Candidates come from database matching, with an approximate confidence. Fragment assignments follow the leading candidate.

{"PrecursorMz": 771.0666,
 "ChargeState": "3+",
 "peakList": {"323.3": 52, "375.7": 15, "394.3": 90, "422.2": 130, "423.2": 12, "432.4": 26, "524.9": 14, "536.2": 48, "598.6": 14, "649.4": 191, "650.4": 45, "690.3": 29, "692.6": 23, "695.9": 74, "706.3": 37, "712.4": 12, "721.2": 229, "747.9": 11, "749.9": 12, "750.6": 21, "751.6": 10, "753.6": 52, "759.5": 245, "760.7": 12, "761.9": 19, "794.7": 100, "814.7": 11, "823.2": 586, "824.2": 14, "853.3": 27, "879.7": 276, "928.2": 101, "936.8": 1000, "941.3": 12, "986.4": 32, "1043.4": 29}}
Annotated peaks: 323.3 b3-H2O, 422.2 b4-H2O, 423.2 b4-H2O isotope, 432.4 y8^2, 536.2 b5-H2O, 692.6 y13^2, 695.9 y20^3, 706.3 b7-H2O, 721.2 y14^2, 750.6 y7, 751.6 y7 isotope, 794.7 y15^2, 823.2 y16^2, 853.3 b8-H2O, 879.7 y17^2, 936.8 y18^2, 986.4 y19^2, 1043.4 y20^2
Candidates:
#1 EPNVNLGFGSTFGQLPHVVGNK: confident, 99%
Modifications: none
Theoretical neutral mass: 2310.1757 Da
Mass error: +1.0 ppm
Intensity explained: 75%
Cleavages seen: 10 of 21
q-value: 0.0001

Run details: Species in the dataset: Bathymodiolus thermophilus and Bathymodiolus azoricus. Sample details: material: gill tissue. The digestion used trypsin. Fragment masses are of low resolution, good to about 0.5 m/z.